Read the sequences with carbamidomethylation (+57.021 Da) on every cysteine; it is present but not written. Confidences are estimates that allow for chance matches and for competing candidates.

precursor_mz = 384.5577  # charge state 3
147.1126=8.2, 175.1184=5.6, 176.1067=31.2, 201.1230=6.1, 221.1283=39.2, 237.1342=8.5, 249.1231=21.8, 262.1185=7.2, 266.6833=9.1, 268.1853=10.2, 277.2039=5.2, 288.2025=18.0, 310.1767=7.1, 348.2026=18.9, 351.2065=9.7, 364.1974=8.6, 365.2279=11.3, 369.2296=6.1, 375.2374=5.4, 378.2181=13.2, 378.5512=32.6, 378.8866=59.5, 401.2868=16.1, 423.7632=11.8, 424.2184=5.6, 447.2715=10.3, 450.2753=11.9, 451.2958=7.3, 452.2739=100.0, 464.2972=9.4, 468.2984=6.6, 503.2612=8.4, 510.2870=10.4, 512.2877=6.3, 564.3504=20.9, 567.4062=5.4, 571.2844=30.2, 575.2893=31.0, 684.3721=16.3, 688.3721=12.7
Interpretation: FTPK(gg)YILR
Estimated confidence: 0.99
Elemental formula: C55H86N14O13; Calculated mass: 1150.6499 Da; Mass error: +1.2 ppm; Bonds covered: 5 of 7; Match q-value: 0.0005; Protein match: Lamin-B2 (LMNB2, Q03252); Protein positions: 517-524; Species: Homo sapiens
Ions assigned:
147.1126=8.2 "unassigned", 175.1184=5.6 "y1", 176.1067=31.2 "unassigned", 201.1230=6.1 "unassigned", 221.1283=39.2 "a2", 237.1342=8.5 "unassigned", 249.1231=21.8 "b2", 262.1185=7.2 "unassigned", 266.6833=9.1 "unassigned", 268.1853=10.2 "unassigned", 277.2039=5.2 "unassigned", 288.2025=18.0 "y2", 310.1767=7.1 "unassigned", 348.2026=18.9 "unassigned", 351.2065=9.7 "unassigned", 364.1974=8.6 "unassigned", 365.2279=11.3 "unassigned", 369.2296=6.1 "unassigned", 375.2374=5.4 "unassigned", 378.2181=13.2 "unassigned", 378.5512=32.6 "precursor-H2O³⁺", 378.8866=59.5 "unassigned", 401.2868=16.1 "y3", 423.7632=11.8 "unassigned", 424.2184=5.6 "b6-NH3²⁺", 447.2715=10.3 "unassigned", 450.2753=11.9 "unassigned", 451.2958=7.3 "unassigned", 452.2739=100.0 "y6²⁺", 464.2972=9.4 "unassigned", 468.2984=6.6 "unassigned", 503.2612=8.4 "int. PK(gg)Y", 510.2870=10.4 "unassigned", 512.2877=6.3 "unassigned", 564.3504=20.9 "y4", 567.4062=5.4 "unassigned", 571.2844=30.2 "b4-NH3", 575.2893=31.0 "unassigned", 684.3721=16.3 "unassigned", 688.3721=12.7 "unassigned"

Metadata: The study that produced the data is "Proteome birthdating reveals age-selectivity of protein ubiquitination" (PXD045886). organism=Homo sapiens. Cell lysis in urea, trypsin or Lys-C digestion (S-Trap), optional Ke-GG antibody enrichment of ubiquitin remnant peptides or high-pH StageTip fractionation; nanoLC C18 120 min gradient on Orbitrap Fusion Lumos, DDA with 500K MS1 for NeuCode quantification. Sample conditions: treatment: vehicle (DMSO). Protein digestion was performed with trypsin. Instrument used: Orbitrap Fusion Lumos. Fragmentation used: HCD.